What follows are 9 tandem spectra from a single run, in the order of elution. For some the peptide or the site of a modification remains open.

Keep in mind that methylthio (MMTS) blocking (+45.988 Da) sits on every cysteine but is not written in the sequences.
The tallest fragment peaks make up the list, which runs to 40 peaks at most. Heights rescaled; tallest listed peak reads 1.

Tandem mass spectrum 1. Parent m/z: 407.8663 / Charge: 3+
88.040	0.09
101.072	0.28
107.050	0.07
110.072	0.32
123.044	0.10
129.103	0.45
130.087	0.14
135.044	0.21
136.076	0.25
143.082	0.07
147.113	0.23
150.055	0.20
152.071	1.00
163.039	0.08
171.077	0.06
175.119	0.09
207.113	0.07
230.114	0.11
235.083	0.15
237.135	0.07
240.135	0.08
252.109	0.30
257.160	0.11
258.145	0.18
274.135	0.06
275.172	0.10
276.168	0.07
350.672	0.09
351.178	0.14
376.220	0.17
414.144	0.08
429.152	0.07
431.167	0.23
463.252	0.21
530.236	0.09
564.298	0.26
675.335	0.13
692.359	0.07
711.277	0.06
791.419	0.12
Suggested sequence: YNH[Oxidation]VQTSTQK - 70% / anything else - 30%
Assignments:
101.072  immonium Q
110.072  immonium H
129.103  y1-H2O
130.087  y1-NH3
136.076  immonium Y
147.113  y1
257.160  y2-H2O
258.145  y2-NH3
275.172  y2
376.220  y3
414.144  b3-NH3
431.167  b3
463.252  y4
530.236  b4
564.298  y5
675.335  y6-NH3
692.359  y6

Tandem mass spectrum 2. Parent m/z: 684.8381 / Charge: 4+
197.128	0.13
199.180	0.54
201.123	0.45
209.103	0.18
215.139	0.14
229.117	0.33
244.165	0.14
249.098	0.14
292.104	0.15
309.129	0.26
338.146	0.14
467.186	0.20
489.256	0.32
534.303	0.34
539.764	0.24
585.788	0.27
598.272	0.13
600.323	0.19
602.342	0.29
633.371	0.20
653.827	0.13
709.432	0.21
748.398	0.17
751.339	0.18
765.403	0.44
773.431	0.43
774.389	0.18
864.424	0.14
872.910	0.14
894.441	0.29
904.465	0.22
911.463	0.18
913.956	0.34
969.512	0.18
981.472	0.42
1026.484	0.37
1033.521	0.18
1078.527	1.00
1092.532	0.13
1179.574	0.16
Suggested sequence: [Carbamyl]-QHAFAHIESHLDKTPSEYIQWR - 30% / anything else - 70%
Assignments:
292.104  b2-NH3
309.129  b2
489.256  y3
539.764  y8++
598.272  b5
602.342  y4
765.403  y5
894.441  y6
981.472  y7
1078.527  y8
1179.574  y9

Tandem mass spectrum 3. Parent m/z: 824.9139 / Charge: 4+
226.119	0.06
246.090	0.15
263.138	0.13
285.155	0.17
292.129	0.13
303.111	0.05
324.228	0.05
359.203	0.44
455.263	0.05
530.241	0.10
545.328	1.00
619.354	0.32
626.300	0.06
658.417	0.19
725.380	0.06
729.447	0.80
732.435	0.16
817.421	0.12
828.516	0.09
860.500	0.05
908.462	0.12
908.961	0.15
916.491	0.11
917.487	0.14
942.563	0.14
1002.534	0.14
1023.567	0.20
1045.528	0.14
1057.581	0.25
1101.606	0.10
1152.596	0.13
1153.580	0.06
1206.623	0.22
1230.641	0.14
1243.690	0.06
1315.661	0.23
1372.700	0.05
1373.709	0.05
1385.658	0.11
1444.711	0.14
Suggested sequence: NMGNLLQDPKN[Deamidated]GDLVNKEYEYQIFIPSR - 50% / NMGNLLQDPKNGDLVNKEYEYQIFIPSR at M+1 - 25% / NMGNLLQDPKNGDLVN[Deamidated]KEYEYQIFIPSR - 10% / anything else - 15%
A deamidated peptide is hard to tell from a heavier isotope of the unmodified one.
Assignments (top candidate):
246.090  b2
285.155  int(GNL)
303.111  b3
359.203  y3
455.263  y4-NH3
530.241  b5
619.354  y5
626.300  b6-NH3
732.435  y6
860.500  y7
1023.567  y8
1152.596  y9
1315.661  y10
1444.711  y11

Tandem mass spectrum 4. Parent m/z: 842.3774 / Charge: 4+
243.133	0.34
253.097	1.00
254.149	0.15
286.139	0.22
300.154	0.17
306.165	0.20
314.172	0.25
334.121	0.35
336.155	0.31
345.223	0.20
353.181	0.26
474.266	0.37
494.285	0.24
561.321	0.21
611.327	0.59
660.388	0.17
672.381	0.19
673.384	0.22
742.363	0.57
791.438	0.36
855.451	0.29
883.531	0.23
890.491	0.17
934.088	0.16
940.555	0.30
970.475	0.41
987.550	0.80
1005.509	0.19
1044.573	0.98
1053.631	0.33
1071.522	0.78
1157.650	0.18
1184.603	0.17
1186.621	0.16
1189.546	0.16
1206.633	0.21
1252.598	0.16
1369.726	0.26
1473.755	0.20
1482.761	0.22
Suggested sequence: WM[Oxidation]YYELSHYHYNSFDQLTDIMHEIGR at M+2 - 80% / W[Oxidation]MYYELSHYHYNSFDQLTDIMHEIGR at M+2 - 5% / anything else - 15%
The site of the modification is ambiguous.
Assignments (top candidate):
300.154  int(EIG)
306.165  y5++
334.121  b2
345.223  y3
474.266  y4
611.327  y5
742.363  y6
855.451  y7
970.475  y8
1071.522  y9
1184.603  y10

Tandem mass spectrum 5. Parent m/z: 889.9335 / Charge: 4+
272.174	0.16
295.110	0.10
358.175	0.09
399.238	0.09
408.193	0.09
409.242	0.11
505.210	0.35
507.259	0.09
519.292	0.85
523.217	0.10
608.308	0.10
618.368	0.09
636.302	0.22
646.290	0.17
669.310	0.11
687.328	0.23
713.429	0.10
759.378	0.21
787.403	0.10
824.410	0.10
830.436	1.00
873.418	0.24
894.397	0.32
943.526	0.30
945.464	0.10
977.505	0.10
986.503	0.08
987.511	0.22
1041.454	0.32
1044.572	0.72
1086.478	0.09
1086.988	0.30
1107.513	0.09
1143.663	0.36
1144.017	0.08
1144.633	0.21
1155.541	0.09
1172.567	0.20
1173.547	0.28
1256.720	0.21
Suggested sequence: VIWPTFHYILNPSNEGEQEKNWWYDYVK at M+1 - 55% / anything else - 45%
Assignments:
399.238  b3
409.242  y3
669.310  y5-H2O
687.328  y5
873.418  y6
1086.478  y17++
1086.988  y17++ M+1
1155.541  y8-H2O
1173.547  y8

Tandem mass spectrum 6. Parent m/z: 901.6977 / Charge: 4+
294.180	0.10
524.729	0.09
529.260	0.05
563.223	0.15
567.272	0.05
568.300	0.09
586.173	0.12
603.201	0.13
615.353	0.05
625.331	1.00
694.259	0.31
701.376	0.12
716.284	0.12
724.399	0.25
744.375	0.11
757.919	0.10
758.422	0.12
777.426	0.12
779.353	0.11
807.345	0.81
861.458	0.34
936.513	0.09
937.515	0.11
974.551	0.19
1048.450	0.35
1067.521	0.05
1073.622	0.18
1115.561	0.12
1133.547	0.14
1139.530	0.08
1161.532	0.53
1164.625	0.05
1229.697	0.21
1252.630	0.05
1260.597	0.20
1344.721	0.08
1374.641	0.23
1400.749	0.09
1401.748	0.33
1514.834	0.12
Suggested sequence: YDFHMLPSGLVNPNCQNLLGN[Deamidated]GVVIHVPSFFK - 99%
Calculated monoisotopic mass: 3602.7513 Da | Order not fixed by the main ion series: Y1-H4, P7-G9, P13-L18, G22-V24, P28-F30, F31-K32
Assignments:
294.180  y2
524.729  b9++
529.260  int(FHML)
563.223  b4
603.201  int(PNCQN)
615.353  y11++
625.331  y5
694.259  b5
701.376  y13++
716.284  int(PNCQNL)
724.399  y6
757.919  y14++
758.422  y14++ M+1
779.353  a6
807.345  b6
861.458  y7
974.551  y8
1048.450  b9
1115.561  y20++
1133.547  a10
1161.532  b10
1229.697  y11
1260.597  b11
1344.721  y12
1374.641  b12
1401.748  y13
1514.834  y14

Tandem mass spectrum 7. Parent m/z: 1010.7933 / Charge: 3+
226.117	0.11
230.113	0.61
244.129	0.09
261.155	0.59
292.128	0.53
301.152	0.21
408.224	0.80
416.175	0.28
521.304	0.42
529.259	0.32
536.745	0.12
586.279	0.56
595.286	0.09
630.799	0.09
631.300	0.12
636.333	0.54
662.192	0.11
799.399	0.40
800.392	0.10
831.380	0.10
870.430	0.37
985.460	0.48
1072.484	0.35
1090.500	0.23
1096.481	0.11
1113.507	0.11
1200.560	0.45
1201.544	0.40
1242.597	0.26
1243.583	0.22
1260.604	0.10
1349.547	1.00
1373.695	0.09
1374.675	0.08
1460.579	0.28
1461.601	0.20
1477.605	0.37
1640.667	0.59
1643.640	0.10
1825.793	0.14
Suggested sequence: TQADISNTSATVAIYQCSQQAYDLFDK at M+3 - 25% / TQADISNTSATVAIYQCSQ[Deamidated]QAYDLFDK at M+2 - 20% / TQADISNTSATVAIYQ[Deamidated]CSQQAYDLFDK at M+2 - 20% / TQADISNTSATVAIYQCSQQ[Deamidated]AYDLFDK at M+2 - 20%
A deamidated peptide is hard to tell from a heavier isotope of the unmodified one.
Assignments (top candidate):
230.113  b2
244.129  y2-H2O
301.152  b3
416.175  b4
529.259  b5
800.392  y6
831.380  b8
1072.484  b11-H2O
1090.500  b11
1242.597  b13-H2O
1243.583  b13-NH3
1260.604  b13
1373.695  b14

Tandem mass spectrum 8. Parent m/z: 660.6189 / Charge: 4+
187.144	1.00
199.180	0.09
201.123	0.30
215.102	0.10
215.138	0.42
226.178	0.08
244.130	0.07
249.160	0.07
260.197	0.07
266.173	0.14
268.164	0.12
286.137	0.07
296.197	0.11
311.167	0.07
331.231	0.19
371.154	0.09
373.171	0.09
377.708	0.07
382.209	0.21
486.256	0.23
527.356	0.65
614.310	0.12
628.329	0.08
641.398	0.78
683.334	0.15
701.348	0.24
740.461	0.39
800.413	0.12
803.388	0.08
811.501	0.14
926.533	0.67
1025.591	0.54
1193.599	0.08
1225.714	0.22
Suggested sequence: DKEIQSVASETLISIVN[Deamidated]AVNPVAIK - 99%
Calculated monoisotopic mass: 2638.4429 Da | Order not fixed by the main ion series: D1-K2, A8-I13, S14-I15, P21-V22, I24-K25
Assignments:
187.144  int(TL-CO)
201.123  int(IS)
215.102  int(VN[Deamidated])
215.138  int(TL)
244.130  b2
260.197  y2
268.164  int(PVA)
286.137  int(VN[Deamidated]A)
331.231  y3
373.171  b3
382.209  int(AVNP)
486.256  b4
527.356  y5
614.310  b5
641.398  y6
683.334  b6-H2O
701.348  b6
740.461  y7
800.413  b7
811.501  y8
926.533  y9
1025.591  y10
1225.714  y12

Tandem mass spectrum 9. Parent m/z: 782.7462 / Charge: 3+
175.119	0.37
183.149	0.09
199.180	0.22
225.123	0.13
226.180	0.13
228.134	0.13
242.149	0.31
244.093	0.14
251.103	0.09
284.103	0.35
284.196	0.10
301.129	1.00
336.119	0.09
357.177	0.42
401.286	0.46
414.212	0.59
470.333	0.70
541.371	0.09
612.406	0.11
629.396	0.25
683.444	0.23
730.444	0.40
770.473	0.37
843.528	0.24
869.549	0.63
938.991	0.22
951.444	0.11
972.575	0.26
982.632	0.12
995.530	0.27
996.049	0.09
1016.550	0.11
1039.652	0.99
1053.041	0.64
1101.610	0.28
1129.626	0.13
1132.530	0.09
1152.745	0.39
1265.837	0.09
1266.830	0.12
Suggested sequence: not identified

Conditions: The sample comes from Saccharomyces cerevisiae. Recorded for this sample: material: whole cell lysate, affinity pulldown eluate; medium: YPD; time: mid-exponential phase. The protease used was trypsin. Mass spectrometer used: Q Exactive.